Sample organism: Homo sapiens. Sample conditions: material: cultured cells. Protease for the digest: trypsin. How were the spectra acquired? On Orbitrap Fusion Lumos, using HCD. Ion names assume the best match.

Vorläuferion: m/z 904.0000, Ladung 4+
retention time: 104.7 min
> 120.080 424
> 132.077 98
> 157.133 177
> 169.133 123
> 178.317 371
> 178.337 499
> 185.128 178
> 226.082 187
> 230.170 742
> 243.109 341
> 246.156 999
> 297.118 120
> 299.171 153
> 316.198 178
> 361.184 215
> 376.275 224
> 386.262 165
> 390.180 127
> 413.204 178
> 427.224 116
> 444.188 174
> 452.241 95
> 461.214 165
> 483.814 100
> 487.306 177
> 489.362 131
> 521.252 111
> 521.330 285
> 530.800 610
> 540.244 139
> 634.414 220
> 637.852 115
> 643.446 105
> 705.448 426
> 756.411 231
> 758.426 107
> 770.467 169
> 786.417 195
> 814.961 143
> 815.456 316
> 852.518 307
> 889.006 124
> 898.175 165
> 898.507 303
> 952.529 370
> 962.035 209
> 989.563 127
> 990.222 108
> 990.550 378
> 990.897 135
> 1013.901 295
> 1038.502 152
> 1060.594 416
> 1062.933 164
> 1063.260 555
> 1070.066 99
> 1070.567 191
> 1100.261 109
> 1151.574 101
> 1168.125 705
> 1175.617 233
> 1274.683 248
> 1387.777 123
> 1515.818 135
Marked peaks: 246.156 -> y2+ | 361.184 -> y3+ | 989.563 -> y7+ | 1060.594 -> y8+ | 530.800 -> y8++ | 1175.617 -> y9+ | 1274.683 -> y10+ | 637.852 -> y10++ | 1387.777 -> y11+ | 1515.818 -> y12+ | 814.961 -> y13++ | 962.035 -> y15++ | 1070.066 -> y17++ | 1168.125 -> y19++ | 898.175 -> y20+++ | 952.529 -> y21+++ | 990.222 -> y22+++ | 1013.901 -> y23+++ | 1062.933 -> y24+++ | 185.128 -> b2+ | 299.171 -> b3+ | 427.224 -> b4+ | 758.426 -> b7+ | 157.133 -> a2+ | 243.109 -> int NQ | 413.204 -> int PVTD | 461.214 -> int ANQF | 521.330 -> int YK[+229.1629] | 634.414 -> int IYK[+229.1629] | 705.448 -> int AIYK[+229.1629] | 120.080 -> imm. F | 230.170 -> tag ion | 898.507 -> y20+++ isotope | 1063.260 -> y24+++ isotope | 1070.567 -> y17++ isotope
Peptide: LANQFAIYK[+229.1629]PVTDFFLQLVDAGK[+229.1629]VDDAR [0.99]
Chemical formula: C162[13C]8H264N38[15N]2O46
Mass error: -1.3 ppm
Matched intensity: 65%
Backbone bonds with an ion: 19 of 27
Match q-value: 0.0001
Observed mass: 3611.971 Da
Order not shown by the fragments: L1-A2, P10-V11, T12-D13, G22-D25, A27-R28